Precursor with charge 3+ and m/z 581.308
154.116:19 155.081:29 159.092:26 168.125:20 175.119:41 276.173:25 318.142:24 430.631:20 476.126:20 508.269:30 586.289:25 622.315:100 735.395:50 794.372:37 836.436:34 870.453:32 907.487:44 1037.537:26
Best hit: FKPGYLEATLNWFR (prob. 99%)
Mods: none | Elemental formula: C85H120N20O20 | Calculated monoisotopic mass: 1740.8988 Da | Matched intensity: 63% | Bond coverage: 7 of 13 | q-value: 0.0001 | Species: Mus musculus | Order not shown by the fragments: F1-K2, P3-E7, W12-F13
Annotated peaks: 155.081 [internal PG], 159.092 [immonium W], 175.119 [y1], 276.173 [b2], 508.269 [y3], 622.315 [y4], 735.395 [y5], 836.436 [y6], 907.487 [y7]

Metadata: Biological source: Mus musculus. Digestion enzyme: trypsin. The mass spectrometer used was Orbitrap Exploris 480, with HCD as the fragmentation method.